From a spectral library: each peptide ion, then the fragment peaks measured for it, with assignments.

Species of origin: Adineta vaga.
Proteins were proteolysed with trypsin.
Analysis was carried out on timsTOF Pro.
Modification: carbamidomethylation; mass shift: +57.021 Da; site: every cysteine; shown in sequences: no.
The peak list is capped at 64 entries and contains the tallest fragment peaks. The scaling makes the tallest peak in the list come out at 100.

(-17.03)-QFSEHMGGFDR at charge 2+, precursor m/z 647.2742
MZ:221.103; rel:5
MZ:249.120; rel:7
MZ:276.156; rel:6
MZ:330.136; rel:6
MZ:346.139; rel:10; annotation:b3
MZ:364.148; rel:7; annotation:FSE internal
MZ:364.173; rel:6
MZ:377.151; rel:5
MZ:386.204; rel:6
MZ:387.189; rel:8
MZ:410.183; rel:19; annotation:y7^2
MZ:423.190; rel:5
MZ:433.174; rel:8
MZ:437.215; rel:5; annotation:y3
MZ:445.191; rel:6
MZ:456.171; rel:7
MZ:465.700; rel:5; annotation:y8-18^2
MZ:466.200; rel:6; annotation:y8-18^2 M+1
MZ:488.253; rel:17
MZ:494.235; rel:19; annotation:y4
MZ:495.245; rel:7
MZ:495.272; rel:7
MZ:516.222; rel:5
MZ:518.220; rel:13; annotation:y9^2
MZ:518.262; rel:8
MZ:518.715; rel:14
MZ:533.261; rel:15
MZ:536.274; rel:9
MZ:546.251; rel:15
MZ:551.258; rel:78; annotation:y5
MZ:553.770; rel:7
MZ:567.239; rel:7
MZ:579.298; rel:6
MZ:584.246; rel:37; annotation:a5
MZ:604.294; rel:57
MZ:611.255; rel:9
MZ:612.242; rel:48; annotation:b5
MZ:637.773; rel:13
MZ:638.272; rel:36; annotation:prec-18^2
MZ:638.820; rel:43
MZ:639.796; rel:17
MZ:649.265; rel:13
MZ:649.343; rel:5
MZ:682.296; rel:88; annotation:y6
MZ:715.322; rel:13
MZ:733.335; rel:100
MZ:743.280; rel:24; annotation:b6
MZ:749.356; rel:6
MZ:750.358; rel:9
MZ:800.302; rel:7; annotation:b7
MZ:800.381; rel:33
MZ:819.357; rel:54; annotation:y7
MZ:846.420; rel:36
MZ:885.377; rel:7
MZ:933.447; rel:47
MZ:973.496; rel:6
MZ:974.495; rel:9
MZ:975.500; rel:12
MZ:1035.432; rel:15; annotation:y9
MZ:1048.477; rel:85
MZ:1061.529; rel:6
MZ:1068.507; rel:11
MZ:1119.455; rel:6
MZ:1149.530; rel:43
ID confidence: 99%

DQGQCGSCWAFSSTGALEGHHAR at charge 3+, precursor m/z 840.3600
MZ:244.092; rel:29; annotation:b2
MZ:283.105; rel:6; annotation:b3-18
MZ:284.087; rel:7; annotation:b3-17
MZ:301.115; rel:15; annotation:b3
MZ:318.142; rel:24
MZ:346.119; rel:9; annotation:GQC internal
MZ:383.218; rel:23; annotation:y3
MZ:412.147; rel:14; annotation:b4-17
MZ:429.175; rel:36; annotation:b4
MZ:445.733; rel:7; annotation:y8^2
MZ:474.247; rel:12; annotation:y9^2
MZ:520.271; rel:10; annotation:y4
MZ:562.211; rel:9
MZ:568.286; rel:19; annotation:y11^2
MZ:572.178; rel:8; annotation:b5-17
MZ:577.297; rel:48; annotation:y5
MZ:589.209; rel:20; annotation:b5
MZ:611.799; rel:26; annotation:y12^2
MZ:623.204; rel:10
MZ:647.239; rel:7
MZ:651.203; rel:12
MZ:676.239; rel:7
MZ:685.333; rel:50; annotation:y13^2
MZ:697.635; rel:12
MZ:697.971; rel:20
MZ:706.339; rel:31; annotation:y6
MZ:720.854; rel:41; annotation:y14^2
MZ:722.241; rel:7
MZ:733.263; rel:11; annotation:b7
MZ:734.322; rel:8
MZ:740.322; rel:7; annotation:y20^3
MZ:747.654; rel:9
MZ:753.658; rel:16
MZ:759.334; rel:11; annotation:y21^3
MZ:797.017; rel:7
MZ:813.895; rel:31; annotation:y15^2
MZ:819.424; rel:27; annotation:y7
MZ:823.004; rel:19
MZ:828.679; rel:16
MZ:834.685; rel:8; annotation:prec-17^3
MZ:835.016; rel:19; annotation:prec-17^3 M+1
MZ:890.457; rel:17; annotation:y8
MZ:893.286; rel:9; annotation:b8
MZ:893.912; rel:20; annotation:y16^2
MZ:894.412; rel:25; annotation:y16^2 M+1
MZ:928.920; rel:7; annotation:y17-17^2
MZ:937.422; rel:27; annotation:y17^2
MZ:947.486; rel:37; annotation:y9
MZ:956.931; rel:6; annotation:y18-18^2
MZ:965.936; rel:82; annotation:y18^2
MZ:1037.448; rel:8; annotation:y19-17^2
MZ:1045.949; rel:100; annotation:y19^2
MZ:1048.529; rel:19; annotation:y10
MZ:1079.365; rel:6; annotation:b9
MZ:1101.469; rel:9; annotation:y20-17^2
MZ:1101.968; rel:16; annotation:y20-17^2 M+1
MZ:1109.980; rel:13; annotation:y20^2
MZ:1129.975; rel:14; annotation:y21-17^2
MZ:1135.560; rel:17; annotation:y11
MZ:1138.488; rel:59; annotation:y21^2
MZ:1150.400; rel:8; annotation:b10
MZ:1151.400; rel:9; annotation:b10 M+1
MZ:1222.595; rel:22; annotation:y12
MZ:1369.662; rel:12; annotation:y13
ID confidence: 99%

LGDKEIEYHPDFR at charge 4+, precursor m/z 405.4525
MZ:212.106; rel:3
MZ:215.142; rel:3
MZ:233.102; rel:3
MZ:244.140; rel:3
MZ:263.109; rel:3
MZ:267.636; rel:4; annotation:y4^2
MZ:273.137; rel:4
MZ:284.114; rel:3
MZ:312.134; rel:3
MZ:322.187; rel:55; annotation:y2
MZ:336.165; rel:4; annotation:y5^2
MZ:336.671; rel:8
MZ:341.200; rel:3
MZ:348.192; rel:5
MZ:376.692; rel:3
MZ:377.191; rel:4
MZ:403.216; rel:2
MZ:412.158; rel:3
MZ:412.178; rel:3
MZ:421.210; rel:4
MZ:430.171; rel:11; annotation:EYH internal
MZ:430.194; rel:7; annotation:GDKE internal
MZ:437.216; rel:22; annotation:y3
MZ:445.563; rel:3
MZ:457.194; rel:3
MZ:464.215; rel:4
MZ:465.224; rel:4
MZ:466.553; rel:3
MZ:467.242; rel:3
MZ:477.243; rel:3
MZ:482.224; rel:5; annotation:y7^2
MZ:488.205; rel:3
MZ:502.279; rel:3
MZ:516.262; rel:5; annotation:y4-18
MZ:517.240; rel:7; annotation:y4-17
MZ:517.273; rel:3
MZ:520.744; rel:3
MZ:530.729; rel:3
MZ:534.269; rel:100; annotation:y4
MZ:534.329; rel:3
MZ:538.762; rel:3; annotation:y8^2
MZ:543.282; rel:15; annotation:b5
MZ:550.253; rel:3
MZ:566.263; rel:6
MZ:575.247; rel:6
MZ:578.248; rel:4
MZ:587.289; rel:3
MZ:594.782; rel:3
MZ:603.284; rel:5; annotation:y9^2
MZ:626.292; rel:3
MZ:627.305; rel:4
MZ:636.290; rel:6
MZ:642.259; rel:3
MZ:668.361; rel:3
MZ:671.326; rel:14; annotation:y5
MZ:672.297; rel:4
MZ:712.389; rel:8
MZ:789.400; rel:3
MZ:792.363; rel:2
MZ:817.365; rel:4; annotation:y6-17
MZ:834.396; rel:7; annotation:y6
MZ:835.390; rel:9
MZ:882.376; rel:3
MZ:963.430; rel:11; annotation:y7
ID confidence: 99%